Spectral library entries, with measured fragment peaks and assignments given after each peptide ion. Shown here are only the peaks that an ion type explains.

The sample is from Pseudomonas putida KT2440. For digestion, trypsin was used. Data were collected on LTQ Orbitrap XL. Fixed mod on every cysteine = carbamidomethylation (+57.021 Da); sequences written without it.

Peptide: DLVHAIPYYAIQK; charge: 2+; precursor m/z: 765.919
pk 110.071 585 [Imm-H]
pk 136.076 151 [Imm-Y]
pk 147.113 47 [y1]
pk 201.123 148 [a2]
pk 209.103 262 [internal HA]
pk 229.119 311 [b2]
pk 257.160 157 [y2-H2O]
pk 258.144 273 [y2-NH3]
pk 275.171 239 [y2]
pk 322.185 180 [internal HAI]
pk 465.245 354 [b4]
pk 495.227 95 [internal PYYA]
pk 536.283 892 [b5]
pk 602.330 511 [y10 2+]
pk 608.311 47 [internal PYYAI]
pk 649.366 702 [b6]
pk 882.472 999 [y7]
pk 995.552 304 [y8]
pk 1066.589 376 [y9]
pk 1143.580 197 [b10]
pk 1203.643 109 [y10]
Reliability: confident

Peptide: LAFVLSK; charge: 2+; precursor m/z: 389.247
pk 72.081 154 [Imm-V]
pk 86.097 999 [Imm-L/I]
pk 120.081 129 [Imm-F]
pk 129.102 33 [y1-H2O]
pk 147.113 32 [y1]
pk 157.133 209 [a2]
pk 185.128 91 [b2]
pk 215.139 63 [y4-NH3 2+]
pk 234.145 70 [y2]
pk 318.180 20 [internal AFV]
pk 347.228 92 [y3]
pk 593.362 121 [y5]
pk 664.401 92 [y6]
Reliability: confident